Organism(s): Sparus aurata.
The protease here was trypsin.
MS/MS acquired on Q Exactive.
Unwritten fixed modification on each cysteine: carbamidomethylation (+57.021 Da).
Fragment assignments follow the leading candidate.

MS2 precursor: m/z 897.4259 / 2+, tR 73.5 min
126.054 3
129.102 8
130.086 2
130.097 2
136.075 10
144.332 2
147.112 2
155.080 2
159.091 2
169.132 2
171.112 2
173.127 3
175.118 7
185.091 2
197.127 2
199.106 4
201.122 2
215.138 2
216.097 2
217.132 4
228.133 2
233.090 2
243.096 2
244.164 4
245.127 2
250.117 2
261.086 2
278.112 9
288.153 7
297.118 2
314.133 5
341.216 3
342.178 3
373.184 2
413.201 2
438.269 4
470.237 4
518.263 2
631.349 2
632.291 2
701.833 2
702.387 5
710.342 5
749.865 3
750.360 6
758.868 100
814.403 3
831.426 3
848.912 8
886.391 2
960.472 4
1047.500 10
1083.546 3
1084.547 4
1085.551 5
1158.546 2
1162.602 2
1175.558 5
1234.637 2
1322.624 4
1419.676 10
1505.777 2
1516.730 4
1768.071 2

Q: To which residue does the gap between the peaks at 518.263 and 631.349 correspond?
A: With a residue mass of 113.084, leucine or isoleucine (L/I) matches the gap of 113.086.

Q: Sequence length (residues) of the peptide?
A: 15 residues long.

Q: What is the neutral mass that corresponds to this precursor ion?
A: In daltons, 1792.837, from (m/z − 1.00728) × 2.

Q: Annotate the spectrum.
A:
y(1) +R	175.118
y(4) +QNT	518.263
y(5) +L	631.349
y(6) +A	702.387
y(7) +E	831.426
y(8) +E	960.472
y(9) +S	1047.500
y(10) +Q	1175.558
y(11) +F	1322.624
y(12) +P	1419.676
y(12)++	710.342
y(13) +P	1516.730
y(13)++	758.868
b(2) +YN	278.112
y(3)-NH3	373.184
y(7)-NH3	814.403
y(12)-NH3++	701.833
y(13)-H2O++	749.865
y(13)-NH3++	750.360
b(2)-NH3	261.086
a(2)	250.117
int. QS	216.097
int. PF-CO	217.132
int. PF	245.127
int. PPF	342.178
int. PPFQ	470.237
Y immonium	136.075

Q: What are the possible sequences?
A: YNPPFQSEEALQNTR (prob. 99%)